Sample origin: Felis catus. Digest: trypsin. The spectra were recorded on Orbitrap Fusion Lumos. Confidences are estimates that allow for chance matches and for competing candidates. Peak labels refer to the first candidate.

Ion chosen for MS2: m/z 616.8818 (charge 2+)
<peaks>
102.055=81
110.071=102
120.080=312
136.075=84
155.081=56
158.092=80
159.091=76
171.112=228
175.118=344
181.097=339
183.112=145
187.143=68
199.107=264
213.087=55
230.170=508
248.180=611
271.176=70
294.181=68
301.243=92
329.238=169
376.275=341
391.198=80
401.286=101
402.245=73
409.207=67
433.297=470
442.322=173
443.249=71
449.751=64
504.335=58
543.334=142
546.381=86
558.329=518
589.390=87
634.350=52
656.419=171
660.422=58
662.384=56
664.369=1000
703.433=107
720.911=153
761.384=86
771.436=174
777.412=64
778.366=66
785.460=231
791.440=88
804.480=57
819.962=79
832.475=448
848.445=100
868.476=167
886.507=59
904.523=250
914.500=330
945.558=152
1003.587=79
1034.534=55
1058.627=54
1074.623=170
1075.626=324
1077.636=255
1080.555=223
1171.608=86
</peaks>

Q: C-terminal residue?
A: Residue: arginine (R).

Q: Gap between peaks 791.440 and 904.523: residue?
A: The two peaks differ by 113.083; this matches leucine or isoleucine (L/I), residue mass 113.084.

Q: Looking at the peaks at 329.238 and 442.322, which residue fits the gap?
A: For a gap of 113.084, the match is leucine or isoleucine (L/I), with residue mass 113.084.

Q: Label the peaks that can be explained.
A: 102.06 = immonium E, 120.08 = immonium F, 158.09 = y1-NH3, 175.12 = y1, 230.17 = intact tag, 271.18 = y2-NH3, 301.24 = a1, 329.24 = b1, 401.29 = y3, 442.32 = b2, 589.39 = b3, 703.43 = b4, 791.44 = y6, 804.48 = a5, 832.48 = b5, 886.51 = y7-H2O, 904.52 = y7, 945.56 = b6

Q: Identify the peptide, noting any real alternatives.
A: (+229.16)-VLFNEILR
Confidence: 99%

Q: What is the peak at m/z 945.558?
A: m/z 945.558 is due to b6, that is, the first 6 residues (VLFNEI), charge 1+.

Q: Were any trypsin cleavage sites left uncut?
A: Zero.

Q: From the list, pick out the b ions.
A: b1, b2, b3, b4, b5 and b6.

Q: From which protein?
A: PX domain-containing protein (HS1BP3, A0ABI7X2Y6), residues 110 to 117.